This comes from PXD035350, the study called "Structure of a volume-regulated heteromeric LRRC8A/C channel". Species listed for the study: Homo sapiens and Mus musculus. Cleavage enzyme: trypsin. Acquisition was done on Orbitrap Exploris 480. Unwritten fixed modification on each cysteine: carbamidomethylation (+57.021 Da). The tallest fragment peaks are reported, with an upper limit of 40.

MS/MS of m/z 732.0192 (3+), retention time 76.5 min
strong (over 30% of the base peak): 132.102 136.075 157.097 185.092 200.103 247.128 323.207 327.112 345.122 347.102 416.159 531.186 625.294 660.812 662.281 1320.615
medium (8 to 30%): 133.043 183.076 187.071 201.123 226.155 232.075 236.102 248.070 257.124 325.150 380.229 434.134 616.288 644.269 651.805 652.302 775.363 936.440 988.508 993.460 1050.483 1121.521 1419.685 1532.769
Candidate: AQGPPKPNTDEGGAVLPSCADL 90%
Molecular formula: C92H148N26O34S
Mass error: -0.6 ppm
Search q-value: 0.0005
Measured neutral mass: 2193.036 Da
Peptide ends: one end was not made by the enzyme
Order not fixed by the main ion series: A1-Q2, P4-G13, P17-A20
Marked peaks:
y1+ 132.102
y2+ 247.128
y6+ 662.281
y7+ 775.363
b2+ 200.103
b3+ 257.124
b13++ 625.294
b14+ 1320.615
b14++ 660.812
b15+ 1419.685
b16+ 1532.769
y6-H2O+ 644.269
b2-NH3+ 183.076
b13-H2O++ 616.288
b14-H2O++ 651.805
b14-NH3++ 652.302
int PS-CO 157.097
int PS 185.092
int EG 187.071
int PK 226.155
int CA 232.075
int SC 248.070
int PPK 323.207
int PSC-H2O 327.112
int PSC 345.122
int CAD 347.102
int GPPK 380.229
int PSCA 416.159
int SCAD 434.134
int PSCAD 531.186
immonium C(cam) 133.043